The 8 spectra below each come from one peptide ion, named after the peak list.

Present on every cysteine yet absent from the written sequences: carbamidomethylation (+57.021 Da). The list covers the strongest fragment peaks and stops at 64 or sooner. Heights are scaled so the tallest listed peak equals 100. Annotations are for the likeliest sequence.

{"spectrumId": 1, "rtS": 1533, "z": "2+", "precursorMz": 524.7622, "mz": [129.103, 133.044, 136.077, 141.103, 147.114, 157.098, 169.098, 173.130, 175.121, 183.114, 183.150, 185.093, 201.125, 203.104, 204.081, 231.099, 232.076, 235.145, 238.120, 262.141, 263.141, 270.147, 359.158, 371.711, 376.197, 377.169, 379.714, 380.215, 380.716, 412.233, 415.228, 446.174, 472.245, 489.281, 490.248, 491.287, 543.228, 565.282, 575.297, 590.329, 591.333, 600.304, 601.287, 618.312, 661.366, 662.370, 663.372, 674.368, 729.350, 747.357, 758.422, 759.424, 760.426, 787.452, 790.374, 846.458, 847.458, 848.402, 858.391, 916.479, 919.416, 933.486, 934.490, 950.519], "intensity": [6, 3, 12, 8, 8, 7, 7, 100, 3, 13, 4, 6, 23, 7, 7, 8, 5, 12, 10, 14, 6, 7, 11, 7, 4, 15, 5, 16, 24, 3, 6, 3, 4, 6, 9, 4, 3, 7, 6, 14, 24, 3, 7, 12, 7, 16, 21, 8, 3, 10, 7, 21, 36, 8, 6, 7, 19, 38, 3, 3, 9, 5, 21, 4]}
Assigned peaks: 147.114 y1 +K, 262.141 y2 +D, 377.169 y3 +D, 490.248 y4 +I, 618.312 y5 +Q, 747.357 y6 +E, 848.402 y7 +T, 201.125 b2 +SL, 129.103 y1-18, 359.158 y3-18, 472.245 y4-18, 600.304 y5-18, 601.287 y5-17, 729.350 y6-18, 183.114 b2-18, 173.130 a2
Assignment: SLTEQIDDK, 0.99
Monoisotopic mass: 1047.5084 Da
Cleavages seen: 7 of 8
Protein match: Golgin subfamily A member 2 (LOC113501252, A0A7E5WBU3)

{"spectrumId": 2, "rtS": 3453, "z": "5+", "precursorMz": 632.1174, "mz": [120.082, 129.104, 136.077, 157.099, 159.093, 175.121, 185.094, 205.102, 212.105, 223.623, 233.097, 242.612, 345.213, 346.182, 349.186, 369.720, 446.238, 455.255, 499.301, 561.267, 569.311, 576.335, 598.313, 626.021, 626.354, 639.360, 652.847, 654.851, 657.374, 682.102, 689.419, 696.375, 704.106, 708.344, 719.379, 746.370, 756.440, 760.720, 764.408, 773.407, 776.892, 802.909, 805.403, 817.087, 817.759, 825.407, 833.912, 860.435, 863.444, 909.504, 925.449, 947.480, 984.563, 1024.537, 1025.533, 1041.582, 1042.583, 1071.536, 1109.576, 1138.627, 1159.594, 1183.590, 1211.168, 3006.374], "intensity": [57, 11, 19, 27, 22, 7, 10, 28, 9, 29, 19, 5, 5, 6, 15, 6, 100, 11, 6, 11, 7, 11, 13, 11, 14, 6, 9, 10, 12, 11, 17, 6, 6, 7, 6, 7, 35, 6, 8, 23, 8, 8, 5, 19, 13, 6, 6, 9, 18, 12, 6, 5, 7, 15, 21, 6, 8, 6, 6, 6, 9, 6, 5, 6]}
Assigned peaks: 175.121 y1 +R, 349.186 y3 +SS, 446.238 y4 +P, 223.623 y4^2, 561.267 y5 +D, 652.847 y11^2, 802.909 y14^2 +GGW, 233.097 b2 +TM, 346.182 b3 +L, 598.313 b11^2, 654.851 b12^2 +L, 719.379 b13^2 +E, 776.892 b14^2 +D, 805.403 b15^2 +G, 833.912 b16^2 +G, 773.407 b21^3, 817.087 b22^3 +M, 205.102 a2, 157.099 internal-PS-28, 185.094 internal-PS, 120.082 F immonium, 159.093 W immonium
Assignment: TMLSHGMRPLALEDGGWLRPVMFDPSSR, 0.99
Monoisotopic mass: 3155.5467 Da
Cleavages seen: 15 of 27
Protein match: Protein purity of essence (LOC113494523, A0A7E5VK81)

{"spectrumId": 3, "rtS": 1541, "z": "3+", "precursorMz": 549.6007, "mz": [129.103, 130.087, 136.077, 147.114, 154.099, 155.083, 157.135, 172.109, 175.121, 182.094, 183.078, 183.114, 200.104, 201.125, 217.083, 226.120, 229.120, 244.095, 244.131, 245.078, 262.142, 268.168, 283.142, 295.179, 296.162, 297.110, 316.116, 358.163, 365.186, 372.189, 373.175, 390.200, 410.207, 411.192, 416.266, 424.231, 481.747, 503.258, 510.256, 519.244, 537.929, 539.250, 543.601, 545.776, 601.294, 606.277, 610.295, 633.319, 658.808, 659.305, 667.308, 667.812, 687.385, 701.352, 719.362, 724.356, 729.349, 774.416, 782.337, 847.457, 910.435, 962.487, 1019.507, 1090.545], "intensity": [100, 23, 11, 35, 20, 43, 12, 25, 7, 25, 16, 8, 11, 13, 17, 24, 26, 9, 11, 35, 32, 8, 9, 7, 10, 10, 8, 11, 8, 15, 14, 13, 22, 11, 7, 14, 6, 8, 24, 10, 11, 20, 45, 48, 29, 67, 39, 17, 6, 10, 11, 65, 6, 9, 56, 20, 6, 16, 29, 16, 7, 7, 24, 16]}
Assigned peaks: 147.114 y1 +K, 262.142 y2 +D, 390.200 y3 +Q, 519.244 y4 +E, 606.277 y5 +S, 719.362 y6 +L, 847.457 y7 +K, 424.231 y7^2, 962.487 y8 +D, 481.747 y8^2, 1019.507 y9 +G, 510.256 y9^2, 1090.545 y10 +A, 545.776 y10^2, 610.295 y11^2 +E, 667.812 y12^2 +D, 724.356 y13^2 +L, 200.104 b2 +QA, 129.103 y1-18, 130.087 y1-17, 244.131 y2-18, 372.189 y3-18, 373.175 y3-17, 701.352 y6-18, 601.294 y11-18^2, 658.808 y12-18^2, 659.305 y12-17^2, 182.094 b2-18, 183.078 b2-17, 295.179 b3-18, 296.162 b3-17, 410.207 b4-18, 411.192 b4-17, 539.250 b5-18, 667.308 b7-18, 782.337 b8-18, 910.435 b9-18, 172.109 a2, 543.601 p-18^3, 183.114 internal-LS-18, 201.125 internal-LS, 217.083 internal-SE, 229.120 internal-LD, 244.095 internal-QD, 245.078 internal-DE, 316.116 internal-DEA, 358.163 internal-LDE
Assignment: QALDEAGDKLSEQDK, 0.99
Monoisotopic mass: 1645.7795 Da
Cleavages seen: 13 of 14
Protein match: Heat shock protein 68-like (LOC113496267, A0A7E5VSB5)

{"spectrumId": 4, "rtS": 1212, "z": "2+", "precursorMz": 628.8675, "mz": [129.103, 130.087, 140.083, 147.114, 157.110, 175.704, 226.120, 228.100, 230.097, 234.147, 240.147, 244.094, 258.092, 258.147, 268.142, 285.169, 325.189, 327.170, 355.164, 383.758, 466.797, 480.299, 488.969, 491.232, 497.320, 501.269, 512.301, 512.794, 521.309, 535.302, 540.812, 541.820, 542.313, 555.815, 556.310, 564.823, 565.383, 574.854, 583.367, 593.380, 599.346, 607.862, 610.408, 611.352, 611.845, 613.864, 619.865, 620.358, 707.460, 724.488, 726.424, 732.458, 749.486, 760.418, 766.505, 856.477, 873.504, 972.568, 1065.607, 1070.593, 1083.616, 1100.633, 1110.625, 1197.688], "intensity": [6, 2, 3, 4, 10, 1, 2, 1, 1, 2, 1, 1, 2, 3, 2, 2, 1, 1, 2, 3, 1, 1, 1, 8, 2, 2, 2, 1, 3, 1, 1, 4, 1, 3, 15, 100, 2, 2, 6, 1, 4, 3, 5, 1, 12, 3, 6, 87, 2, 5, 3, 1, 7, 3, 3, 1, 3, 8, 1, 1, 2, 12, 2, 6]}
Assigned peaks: 147.114 y1 +K, 234.147 y2 +S, 491.232 y4 +PC, 760.418 y6 +IR, 873.504 y7 +L, 972.568 y8 +V, 1100.633 y9 +Q, 285.169 b2 +RQ, 497.320 b4 +VL, 610.408 b5 +I, 766.505 b6 +R, 383.758 b6^2, 512.301 b8^2 +PC, 1110.625 b9 +S, 555.815 b9^2, 129.103 y1-18, 130.087 y1-17, 856.477 y7-17, 1083.616 y9-17, 541.820 y9-18^2, 542.313 y9-17^2, 268.142 b2-17, 480.299 b4-17, 593.380 b5-17, 749.486 b6-17, 619.865 p-18^2, 620.358 p-17^2, 230.097 internal-PC-28, 258.092 internal-PC
Assignment: RQVLIRPCSK, 0.99
Monoisotopic mass: 1255.7183 Da
Cleavages seen: 8 of 9
Protein match: 40S ribosomal protein S15Aa (LOC113507148, A0A7E5WY71)

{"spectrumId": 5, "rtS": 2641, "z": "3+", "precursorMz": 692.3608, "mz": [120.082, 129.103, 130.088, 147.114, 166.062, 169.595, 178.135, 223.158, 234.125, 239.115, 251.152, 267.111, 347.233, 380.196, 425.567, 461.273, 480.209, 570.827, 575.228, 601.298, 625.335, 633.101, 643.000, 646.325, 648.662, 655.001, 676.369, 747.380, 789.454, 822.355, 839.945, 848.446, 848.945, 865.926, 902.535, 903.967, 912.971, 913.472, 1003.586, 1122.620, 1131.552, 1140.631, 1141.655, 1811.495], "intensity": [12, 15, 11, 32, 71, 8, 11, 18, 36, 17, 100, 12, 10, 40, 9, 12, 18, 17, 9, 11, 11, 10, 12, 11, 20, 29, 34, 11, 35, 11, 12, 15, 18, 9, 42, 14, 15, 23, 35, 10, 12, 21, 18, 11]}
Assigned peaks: 147.114 y1 +K, 347.233 y3 +SL, 461.273 y4 +N, 676.369 y6 +SQ, 789.454 y7 +L, 902.535 y8 +L, 1003.586 y9 +T, 570.827 y10^2 +H, 848.446 y15^2, 912.971 y16^2 +E, 251.152 b2 +IH, 380.196 b3 +E, 129.103 y1-18, 130.088 y1-17, 903.967 y16-18^2, 223.158 a2, 239.115 internal-HT, 267.111 internal-HE, 120.082 F immonium, 848.945 y15^2 13C, 913.472 y16^2 13C
Assignment: IHEYSSFAHTLLSQNSLK, 0.90
Monoisotopic mass: 2074.0484 Da
Cleavages seen: 10 of 17
Protein match: Mediator of RNA polymerase II transcription subunit 27 (LOC113501728, A0A7E5WE65)

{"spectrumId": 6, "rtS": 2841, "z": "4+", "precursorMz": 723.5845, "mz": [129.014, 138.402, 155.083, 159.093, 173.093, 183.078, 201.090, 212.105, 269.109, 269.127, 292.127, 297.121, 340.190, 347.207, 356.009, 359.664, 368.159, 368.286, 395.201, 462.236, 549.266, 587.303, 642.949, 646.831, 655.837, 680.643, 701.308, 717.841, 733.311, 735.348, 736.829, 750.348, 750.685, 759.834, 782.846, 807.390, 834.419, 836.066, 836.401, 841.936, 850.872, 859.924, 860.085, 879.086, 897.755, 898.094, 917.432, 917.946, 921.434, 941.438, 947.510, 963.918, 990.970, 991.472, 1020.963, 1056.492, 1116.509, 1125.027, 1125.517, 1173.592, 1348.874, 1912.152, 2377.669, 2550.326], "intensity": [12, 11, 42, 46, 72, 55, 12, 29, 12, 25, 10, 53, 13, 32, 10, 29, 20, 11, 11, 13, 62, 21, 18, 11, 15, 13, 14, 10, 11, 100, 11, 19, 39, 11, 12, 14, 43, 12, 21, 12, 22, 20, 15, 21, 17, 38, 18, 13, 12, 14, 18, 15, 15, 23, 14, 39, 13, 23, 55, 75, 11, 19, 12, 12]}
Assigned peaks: 347.207 y3 +ATR, 462.236 y4 +D, 549.266 y5 +S, 735.348 y6 +W, 834.419 y7 +V, 947.510 y8 +L, 1173.592 y10 +PE, 587.303 y10^2, 655.837 y11^2 +H, 859.924 y15^2, 917.432 y16^2 +D, 990.970 y17^2 +F, 1056.492 y18^2 +M, 1125.027 y19^2 +H, 750.348 y19^3, 836.066 y22^3 +SAV, 897.755 y25^3 +GGA, 921.434 y26^3 +A, 201.090 b2 +EA, 359.664 y6-17^2, 646.831 y11-18^2, 1116.509 y19-17^2, 183.078 b2-18, 297.121 b4-18, 368.159 b5-18, 850.872 b17-18^2, 963.918 b19-18^2, 173.093 a2, 269.109 internal-HM, 340.190 internal-PEL, 159.093 W immonium, 750.685 y19^3 13C, 836.401 y22^3 13C, 898.094 y25^3 13C, 991.472 y17^2 13C
Assignment: EAGGASAVHMFDAAHEHPELVWSDATR, 0.99
Monoisotopic mass: 2890.3093 Da
Cleavages seen: 16 of 26
Protein match: DnaJ homolog subfamily C member 13 isoform X1 (LOC113505489, A0A7E5WT66)

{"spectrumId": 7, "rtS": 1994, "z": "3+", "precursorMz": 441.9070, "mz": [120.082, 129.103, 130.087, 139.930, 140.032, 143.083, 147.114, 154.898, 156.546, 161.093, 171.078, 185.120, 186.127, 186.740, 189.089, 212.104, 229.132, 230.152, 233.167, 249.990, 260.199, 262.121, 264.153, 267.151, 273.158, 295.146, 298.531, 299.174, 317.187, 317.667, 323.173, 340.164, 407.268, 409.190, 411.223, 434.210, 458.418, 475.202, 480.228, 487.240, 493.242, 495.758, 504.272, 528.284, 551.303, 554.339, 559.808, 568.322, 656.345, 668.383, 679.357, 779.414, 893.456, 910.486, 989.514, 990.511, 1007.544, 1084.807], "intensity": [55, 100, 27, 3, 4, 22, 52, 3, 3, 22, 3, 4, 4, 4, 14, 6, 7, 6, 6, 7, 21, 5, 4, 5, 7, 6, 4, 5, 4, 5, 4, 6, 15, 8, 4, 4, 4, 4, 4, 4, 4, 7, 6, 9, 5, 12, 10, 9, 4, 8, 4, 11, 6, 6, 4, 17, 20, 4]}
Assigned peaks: 147.114 y1 +K, 260.199 y2 +I, 407.268 y3 +F, 554.339 y4 +F, 668.383 y5 +N, 910.486 y7 +NQ, 1007.544 y8 +P, 504.272 y8^2, 568.322 y9^2 +K, 189.089 b2 +ST, 317.187 b3 +K, 528.284 b5 +PN, 656.345 b6 +Q, 129.103 y1-18, 130.087 y1-17, 779.414 y6-17, 893.456 y7-17, 990.511 y8-17, 495.758 y8-17^2, 559.808 y9-17^2, 171.078 b2-18, 299.174 b3-18, 161.093 a2, 212.104 internal-PN, 230.152 internal-TK, 262.121 internal-NF, 267.151 internal-FF-28, 295.146 internal-FF, 340.164 internal-PNQ, 409.190 internal-NFF, 120.082 F immonium
Assignment: STKPNQNFFIK, 0.99
Monoisotopic mass: 1322.6983 Da
Cleavages seen: 9 of 10
Protein match: TD and POZ domain-containing protein 5-like (LOC113494595, A0A7E5VKI1)

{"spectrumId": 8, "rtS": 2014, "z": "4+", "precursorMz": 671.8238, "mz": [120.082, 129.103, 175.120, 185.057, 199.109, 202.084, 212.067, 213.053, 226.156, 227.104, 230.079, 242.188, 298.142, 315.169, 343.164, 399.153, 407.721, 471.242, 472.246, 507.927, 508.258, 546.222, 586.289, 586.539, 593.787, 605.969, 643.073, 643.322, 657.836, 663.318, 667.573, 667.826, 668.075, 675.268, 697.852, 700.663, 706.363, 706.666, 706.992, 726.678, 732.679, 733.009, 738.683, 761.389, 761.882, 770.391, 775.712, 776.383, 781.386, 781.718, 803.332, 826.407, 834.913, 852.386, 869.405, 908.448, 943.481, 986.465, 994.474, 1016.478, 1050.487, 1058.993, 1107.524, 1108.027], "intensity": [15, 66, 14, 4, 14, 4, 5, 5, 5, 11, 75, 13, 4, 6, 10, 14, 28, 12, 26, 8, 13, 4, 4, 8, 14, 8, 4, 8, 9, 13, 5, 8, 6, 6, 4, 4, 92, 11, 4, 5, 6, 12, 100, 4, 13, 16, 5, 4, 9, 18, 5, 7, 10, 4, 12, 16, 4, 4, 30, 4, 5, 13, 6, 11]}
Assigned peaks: 175.120 y1 +R, 407.721 y6^2, 943.481 y7 +E, 315.169 y7^3, 593.787 y9^2 +QD, 657.836 y10^2 +K, 706.363 y11^2 +P, 471.242 y11^3, 770.391 y12^2 +Q, 834.913 y13^2 +E, 908.448 y14^2 +F, 605.969 y14^3, 994.474 y16^2 +GD, 663.318 y16^3, 1058.993 y17^2 +E, 1107.524 y18^2 +P, 738.683 y18^3, 781.386 y19^3 +K, 586.289 y19^4, 643.073 y21^4 +NL, 230.079 b2 +DN, 343.164 b3 +L, 869.405 b8, 1016.478 b9 +F, 697.852 y11-17^2, 761.389 y12-18^2, 761.882 y12-17^2, 826.407 y13-17^2, 1050.487 y17-17^2, 212.067 b2-18, 213.053 b2-17, 852.386 b8-17, 202.084 a2, 667.573 p-17^4, 199.109 internal-PE-28, 226.156 internal-KP, 227.104 internal-PE, 242.188 internal-LK, 298.142 internal-PAE, 399.153 internal-PEGD, 546.222 internal-PEGDF, 675.268 internal-PEGDFE, 120.082 F immonium, 586.539 y19^4 13C, 643.322 y21^4 13C, 667.826 p-17^4 13C, 668.075 p-17^4 13C2, 781.718 y19^3 13C, 1108.027 y18^2 13C
Assignment: DNLKPEGDFEQPKQDEWRPAER, 0.99
Monoisotopic mass: 2683.2627 Da
Cleavages seen: 15 of 21
Protein match: Titin isoform X1 (LOC113495447, A0A7E5VNR1)

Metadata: Taxon: Trichoplusia ni. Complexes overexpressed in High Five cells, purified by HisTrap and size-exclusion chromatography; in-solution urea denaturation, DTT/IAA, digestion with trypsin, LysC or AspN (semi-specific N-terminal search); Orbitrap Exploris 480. Enzymatic digestion was performed using trypsin. Acquired on Orbitrap Exploris 480 with HCD.